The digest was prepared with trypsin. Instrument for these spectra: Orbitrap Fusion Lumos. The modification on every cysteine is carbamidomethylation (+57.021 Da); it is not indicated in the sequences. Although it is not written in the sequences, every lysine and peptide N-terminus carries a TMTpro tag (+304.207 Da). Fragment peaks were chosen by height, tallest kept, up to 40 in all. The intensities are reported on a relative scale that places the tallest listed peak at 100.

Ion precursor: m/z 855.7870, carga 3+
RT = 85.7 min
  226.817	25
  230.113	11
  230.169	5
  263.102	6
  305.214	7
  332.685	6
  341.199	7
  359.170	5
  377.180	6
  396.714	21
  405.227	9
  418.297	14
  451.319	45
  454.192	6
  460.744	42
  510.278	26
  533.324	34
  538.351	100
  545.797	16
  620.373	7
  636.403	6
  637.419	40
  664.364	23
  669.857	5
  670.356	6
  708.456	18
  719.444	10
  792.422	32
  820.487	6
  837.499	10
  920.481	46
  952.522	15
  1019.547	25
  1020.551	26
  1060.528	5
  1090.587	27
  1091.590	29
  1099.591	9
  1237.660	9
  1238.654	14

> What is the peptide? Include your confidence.
IDMQQVAFTQFDEAVSK
How sure: 99%

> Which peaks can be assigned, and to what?
int TQ 230.11 | int FD 263.10 | intact tag 305.21 | int FTQ-H2O 359.17 | int FTQ 377.18 | b1 418.30 | y1 451.32 | b2 533.32 | y2 538.35 | y3 637.42 | b3 664.36 | y4 708.46 | b4 792.42 | y5 837.50 | b5 920.48 | y6 952.52 | b6 1019.55 | b6 iso1 1020.55 | b7 1090.59 | b7 iso1 1091.59 | y7 1099.59 | b8 1237.66

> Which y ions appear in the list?
y1, y2, y3, y4, y5, y6 and y7.

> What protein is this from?
histidine kinase (asgA, Q6MI65), residues 263 to 279.